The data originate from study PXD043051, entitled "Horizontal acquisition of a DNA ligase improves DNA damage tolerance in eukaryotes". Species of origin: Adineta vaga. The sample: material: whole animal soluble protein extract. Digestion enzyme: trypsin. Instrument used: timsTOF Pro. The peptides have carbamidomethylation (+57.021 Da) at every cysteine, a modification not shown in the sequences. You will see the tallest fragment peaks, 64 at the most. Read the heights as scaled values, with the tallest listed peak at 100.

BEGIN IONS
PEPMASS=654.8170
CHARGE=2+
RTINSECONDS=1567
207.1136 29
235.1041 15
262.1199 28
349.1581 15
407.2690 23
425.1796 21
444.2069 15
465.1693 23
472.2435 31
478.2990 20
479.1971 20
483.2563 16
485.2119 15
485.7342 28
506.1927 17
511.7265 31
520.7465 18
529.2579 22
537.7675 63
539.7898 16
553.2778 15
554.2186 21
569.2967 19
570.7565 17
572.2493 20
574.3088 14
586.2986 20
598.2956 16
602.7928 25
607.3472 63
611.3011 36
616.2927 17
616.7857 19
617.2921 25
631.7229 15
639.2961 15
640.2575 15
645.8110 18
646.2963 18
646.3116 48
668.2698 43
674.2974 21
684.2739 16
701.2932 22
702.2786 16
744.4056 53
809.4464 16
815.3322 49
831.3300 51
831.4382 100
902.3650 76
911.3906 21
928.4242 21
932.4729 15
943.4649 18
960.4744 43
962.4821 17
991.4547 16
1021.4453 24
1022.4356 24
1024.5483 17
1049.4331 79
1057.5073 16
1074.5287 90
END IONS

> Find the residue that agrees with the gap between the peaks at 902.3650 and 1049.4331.
For a gap of 147.0681, the match is phenylalanine (F), with residue mass 147.0684.

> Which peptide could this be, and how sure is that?
SFNESHEAFIK
ID confidence: 0.99

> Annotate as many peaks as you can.
407.2690,y3
478.2990,y4
607.3472,y5
744.4056,y6
831.4382,y7
960.4744,y8
1074.5287,y9
537.7675,y9 2+
611.3011,y10 2+
235.1041,b2
702.2786,b6
831.3300,b7
902.3650,b8
1049.4331,b9
943.4649,y8-NH3
1057.5073,y9-NH3
529.2579,y9-NH3 2+
602.7928,y10-NH3 2+
684.2739,b6-H2O
207.1136,a2
1021.4453,a9
645.8110,p-H2O 2+
646.2963,p-NH3 2+
262.1199,int(FN)
425.1796,int(SHEA)
485.2119,int(HEAF)

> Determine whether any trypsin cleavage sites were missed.
No.